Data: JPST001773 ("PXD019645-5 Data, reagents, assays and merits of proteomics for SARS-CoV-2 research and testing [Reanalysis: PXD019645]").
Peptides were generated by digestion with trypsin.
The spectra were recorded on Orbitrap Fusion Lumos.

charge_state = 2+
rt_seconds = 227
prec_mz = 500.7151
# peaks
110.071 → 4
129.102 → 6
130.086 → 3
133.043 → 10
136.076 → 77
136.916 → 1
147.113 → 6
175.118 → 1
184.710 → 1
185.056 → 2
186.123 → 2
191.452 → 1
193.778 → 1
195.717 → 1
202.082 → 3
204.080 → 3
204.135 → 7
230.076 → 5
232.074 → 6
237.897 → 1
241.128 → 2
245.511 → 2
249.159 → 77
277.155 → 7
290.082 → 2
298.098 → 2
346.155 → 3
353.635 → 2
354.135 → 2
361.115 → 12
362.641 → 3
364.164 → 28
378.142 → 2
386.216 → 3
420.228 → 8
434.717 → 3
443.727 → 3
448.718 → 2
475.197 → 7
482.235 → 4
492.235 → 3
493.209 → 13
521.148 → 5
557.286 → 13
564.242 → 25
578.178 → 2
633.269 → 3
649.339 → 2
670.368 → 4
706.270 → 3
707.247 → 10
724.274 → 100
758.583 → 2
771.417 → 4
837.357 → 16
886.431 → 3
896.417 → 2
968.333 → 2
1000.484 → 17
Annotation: 724.27 y6 | 136.08 imm. Y | 249.16 a2 | 364.16 y3 | 564.24 y5 | 837.36 y7 | 493.21 y4 | 361.12 int C[Carbamidomethyl]AE | 707.25 y6-17 | 133.04 imm. C(cam) | 204.14 y2 | 475.20 y4-18 | 277.16 b2 | 232.07 int C[Carbamidomethyl]A | 129.10 y1-18 | 147.11 y1 | 521.15 int C[Carbamidomethyl]AEC[Carbamidomethyl] | 204.08 int C[Carbamidomethyl]A-28 | 346.16 y3-18 | 706.27 y6-18 | 130.09 y1-17 | 362.64 y6^2 | 290.08 int EC[Carbamidomethyl] | 186.12 y2-18 | 353.64 y6-18^2
Peptide: YIC[Carbamidomethyl]AEC[Carbamidomethyl]GK (likely); else YLC[Carbamidomethyl]AEC[Carbamidomethyl]GK (long shot)
Precursor neutral mass: 999.416 Da
Likely co-fragmented peptide: NDTLHC[Carbamidomethyl]LK (2+), giving 230.08 b2 | 420.23 y3 | 557.29 y4 | 670.37 y5 | 771.42 y6